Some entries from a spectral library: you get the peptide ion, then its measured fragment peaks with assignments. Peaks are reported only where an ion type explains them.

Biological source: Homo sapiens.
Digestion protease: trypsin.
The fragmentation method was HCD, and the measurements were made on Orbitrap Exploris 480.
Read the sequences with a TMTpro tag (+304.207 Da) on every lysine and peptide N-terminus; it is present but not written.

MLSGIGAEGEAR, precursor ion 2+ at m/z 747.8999
246.156 = 1.00 [y(2)]
175.119 = 0.89 [y(1)]
432.220 = 0.61 [y(4)]
436.255 = 0.51 [b(1)]
305.215 = 0.41 [intact tag]
946.458 = 0.32 [y(10)]
693.393 = 0.30 [b(4)]
1059.542 = 0.26 [y(11)]
229.130 = 0.21 [y(2)-NH3]
408.260 = 0.21 [a(1)]
158.093 = 0.20 [y(1)-NH3]
859.426 = 0.18 [y(9)]
689.321 = 0.18 [y(7)]
112.087 = 0.17 [immonium R-NH3]
549.339 = 0.15 [b(2)]
806.475 = 0.14 [b(5)]
863.497 = 0.14 [b(6)]
258.109 = 0.12 [int GAE]
415.192 = 0.11 [y(4)-NH3]
187.072 = 0.11 [int EG]
778.484 = 0.10 [a(5)]
Assignment confidence: confident

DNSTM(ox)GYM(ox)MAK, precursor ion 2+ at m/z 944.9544
451.320 = 1.00 [y(1)]
305.214 = 0.85 [intact tag]
522.356 = 0.81 [y(2)]
420.241 = 0.77 [b(1)]
506.289 = 0.52 [a(2)]
736.435 = 0.52 [y(4)-CH4SO]
1025.486 = 0.45 [b(7)-CH4SO]
862.420 = 0.37 [b(6)-CH4SO]
722.365 = 0.36 [b(4)]
956.521 = 0.36 [y(6)-CH4SO]
534.285 = 0.33 [b(2)]
621.316 = 0.30 [b(3)]
136.076 = 0.29 [immonium Y]
912.962 = 0.24 [p-CH4SO²⁺]
694.368 = 0.24 [a(4)]
653.397 = 0.23 [y(3)]
593.320 = 0.21 [a(3)]
392.246 = 0.20 [a(1)]
Assignment confidence: fairly confident